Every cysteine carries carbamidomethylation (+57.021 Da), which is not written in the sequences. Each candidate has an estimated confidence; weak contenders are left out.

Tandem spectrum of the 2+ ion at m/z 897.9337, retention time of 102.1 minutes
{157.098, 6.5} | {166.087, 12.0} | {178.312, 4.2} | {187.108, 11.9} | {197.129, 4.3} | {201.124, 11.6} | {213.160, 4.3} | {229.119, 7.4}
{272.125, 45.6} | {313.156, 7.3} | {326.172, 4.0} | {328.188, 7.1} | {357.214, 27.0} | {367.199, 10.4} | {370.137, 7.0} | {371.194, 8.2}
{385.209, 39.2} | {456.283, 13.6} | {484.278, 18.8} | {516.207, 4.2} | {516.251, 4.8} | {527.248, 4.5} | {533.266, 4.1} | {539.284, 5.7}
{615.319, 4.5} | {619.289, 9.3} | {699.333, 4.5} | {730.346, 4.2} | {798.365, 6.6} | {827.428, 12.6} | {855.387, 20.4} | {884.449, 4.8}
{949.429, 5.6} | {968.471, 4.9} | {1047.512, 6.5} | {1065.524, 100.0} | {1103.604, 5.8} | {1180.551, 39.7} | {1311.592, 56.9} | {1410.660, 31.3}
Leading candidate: GVDIVMDPLGGSDTAKGY (confidence 99%)
Matched intensity: 82%; Cleavages seen: 11 of 17; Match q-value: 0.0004; Organism: Homo sapiens; Measured neutral mass: 1793.853 Da; Peptide ends: one end was not made by the enzyme
Explained peaks: y3 +KGY (367.199) | y5 +TA (539.284) | y8 +GSD (798.365) | y9 +G (855.387) | y10 +L (968.471) | y11 +P (1065.524) | y11++ (533.266) | y12 +D (1180.551) | y13 +M (1311.592) | y14 +V (1410.660) | b2 +GV (157.098) | b3 +D (272.125) | b4 +I (385.209) | b5 +V (484.278) | b6 +M (615.319) | b7 +D (730.346) | y11-H2O (1047.512) | a4 (357.214) | a5 (456.283) | int DI-CO (201.124) | int IV (213.160) | int DI (229.119) | int DPL (326.172) | int VDI (328.188) | int PLGGSD (527.248)

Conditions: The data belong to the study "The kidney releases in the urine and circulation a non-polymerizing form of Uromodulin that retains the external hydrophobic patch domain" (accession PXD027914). The analysed material came from Homo sapiens. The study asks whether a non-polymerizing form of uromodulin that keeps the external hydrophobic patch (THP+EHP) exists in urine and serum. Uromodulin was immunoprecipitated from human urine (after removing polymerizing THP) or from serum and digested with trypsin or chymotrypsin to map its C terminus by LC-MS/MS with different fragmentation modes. Sample details: method: Orbitrap Fusion Lumos, chymotrypsin digest, EThcD. The protease used was chymotrypsin. Tandem mass spectra were obtained by HCD.